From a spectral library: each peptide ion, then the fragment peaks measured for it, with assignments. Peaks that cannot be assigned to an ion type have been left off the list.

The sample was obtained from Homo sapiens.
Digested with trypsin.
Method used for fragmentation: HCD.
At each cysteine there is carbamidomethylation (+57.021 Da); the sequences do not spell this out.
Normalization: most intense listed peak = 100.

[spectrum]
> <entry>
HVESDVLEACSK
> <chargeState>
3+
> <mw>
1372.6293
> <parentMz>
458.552
m/z,intensity %,ion
102.06,22.51,imm. E
110.07,20.98,imm. H
129.10,22.46,y1-H2O+
130.09,13.44,y1-NH3+
133.04,12.72,imm. C(cam)
147.11,26.90,y1+
185.16,7.84,internal VL-CO
201.12,4.81,internal VE-CO
209.14,21.24,a2+
213.16,6.23,internal VL
215.14,11.58,internal LE-CO
216.13,4.92,y2-H2O+
225.12,4.57,internal LE-H2O
229.12,5.16,internal VE
234.15,30.08,y2+
237.14,35.42,b2+
243.13,13.04,internal LE
343.11,7.86,internal EAC-H2O
348.17,8.37,b3-H2O+
354.17,8.21,y6++
361.12,5.66,internal EAC
366.18,7.30,b3+
394.18,25.15,y3+
435.20,4.94,b4-H2O+
465.21,47.63,y4+
550.23,10.77,b5-H2O+
568.24,100.00,b5+
576.25,24.46,y5-H2O+
594.26,78.27,y5+
639.31,16.13,a6+
649.29,6.78,b6-H2O+
667.31,63.87,b6+
707.34,33.18,y6+
780.40,7.49,b7+
Certainty: very high, 99%

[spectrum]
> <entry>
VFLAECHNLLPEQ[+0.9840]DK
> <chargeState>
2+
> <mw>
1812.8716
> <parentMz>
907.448
m/z,intensity %,ion
110.07,9.36,imm. H
120.08,26.93,imm. F
129.10,8.34,y1-H2O+
130.09,7.70,y1-NH3+
147.11,11.37,y1+
219.15,24.84,a2+
227.10,11.51,internal PE
247.14,47.41,b2+
262.14,17.26,y2+
356.15,7.90,internal PEQ[+0.9840]
360.23,16.74,b3+
373.17,10.19,y3-H2O+
391.18,11.62,y3+
471.17,21.22,internal PEQ[+0.9840]D
599.27,10.69,y5-H2O+
617.28,100.00,y5+
730.36,15.41,y6+
784.38,11.77,y13++
784.88,14.15,y13++ isotope
843.45,6.99,y7+
857.40,11.13,b7+
957.48,7.84,y8+
971.44,23.55,b8+
1084.53,40.94,b9+
1094.55,11.71,y9+
1169.61,10.42,a10+
1197.61,83.50,b10+
1254.58,10.05,y10+
1454.65,10.50,y12+
Certainty: very high, 99%

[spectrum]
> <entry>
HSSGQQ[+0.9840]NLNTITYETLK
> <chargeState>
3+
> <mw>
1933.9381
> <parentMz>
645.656
m/z,intensity %,ion
110.07,32.98,imm. H
129.10,100.00,y1-H2O+
136.08,18.73,imm. Y
147.11,12.79,y1+
225.10,15.88,b2+
490.29,14.44,y4+
497.21,16.35,b5+
626.26,19.08,b6+
653.35,13.66,y5+
740.30,70.12,b7+
754.40,98.00,y6+
867.48,16.31,y7+
968.54,34.69,y8+
1068.49,12.05,b10+
Certainty: high, 85%
Runners-up: HSSGQQN[+0.9840]LNTITYETLK (very low, 10%)